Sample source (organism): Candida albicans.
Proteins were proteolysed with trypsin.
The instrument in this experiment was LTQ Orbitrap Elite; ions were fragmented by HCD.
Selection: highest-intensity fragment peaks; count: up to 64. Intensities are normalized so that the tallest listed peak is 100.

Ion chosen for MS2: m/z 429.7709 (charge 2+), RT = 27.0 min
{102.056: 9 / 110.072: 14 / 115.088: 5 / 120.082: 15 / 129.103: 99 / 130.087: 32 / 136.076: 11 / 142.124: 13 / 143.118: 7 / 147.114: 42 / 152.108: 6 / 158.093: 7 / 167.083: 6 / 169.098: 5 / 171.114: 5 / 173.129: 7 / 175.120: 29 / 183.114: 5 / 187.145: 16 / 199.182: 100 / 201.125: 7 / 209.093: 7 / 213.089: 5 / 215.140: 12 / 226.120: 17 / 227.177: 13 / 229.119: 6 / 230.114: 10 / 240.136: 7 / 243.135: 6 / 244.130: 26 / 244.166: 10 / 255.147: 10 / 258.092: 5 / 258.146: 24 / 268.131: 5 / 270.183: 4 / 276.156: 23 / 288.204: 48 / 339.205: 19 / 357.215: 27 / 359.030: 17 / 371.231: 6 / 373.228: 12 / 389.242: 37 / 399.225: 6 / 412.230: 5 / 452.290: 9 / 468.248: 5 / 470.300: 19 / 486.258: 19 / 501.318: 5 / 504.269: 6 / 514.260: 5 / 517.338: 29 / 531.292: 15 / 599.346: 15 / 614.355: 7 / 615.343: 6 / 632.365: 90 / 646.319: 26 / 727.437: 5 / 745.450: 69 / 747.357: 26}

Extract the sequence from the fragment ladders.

The precursor at m/z 429.7709, charge 2+, has a neutral mass of 857.527 Da.

With water plus a proton (19.018) as the starting point, the y ladder from the C-terminus reads:
y1 147.114: +128.096 = K
y2 276.156: +129.042 = E
y3 389.242: +113.086 = L/I
y4 517.338: +128.096 = K
y5 632.365: +115.027 = D
y6 745.450: +113.085 = L/I
The gap from the last y ion to the whole peptide (MH+) is 113.08, which corresponds to L/I

b ions, from the N-terminus, starting at a proton (1.007):
b2 227.177: +226.170 = perhaps L/I + L/I
b4 470.300: +243.123 = a gap consistent with D + K, or R + S
From the last b ion to the whole peptide (MH+, less water): 370.22 = an open gap

The peptide matched here is IIDKLEK; its mass is calculated as 857.522 Da. The steps do not tell L from I, so the letters chosen there are not shown by the ladders.

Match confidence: 99%
Fragment matches:
y(1)	147.11
y(2)	276.16
y(3)	389.24
y(4)	517.34
y(5)	632.37
y(6)	745.45
y(6)^2	373.23
b(2)	227.18
b(4)	470.30
y(1)-H2O	129.10
y(1)-NH3	130.09
y(2)-H2O	258.15
y(3)-H2O	371.23
y(5)-H2O	614.36
y(5)-NH3	615.34
y(6)-H2O	727.44
b(4)-H2O	452.29
a(2)	199.18
int(ID-CO)	201.13
int(LE-CO)	215.14
int(ID)	229.12
int(LE)	243.14
int(DK)	244.13
int(IDK)	357.22
int(DKLE)	486.26
immonium E	102.06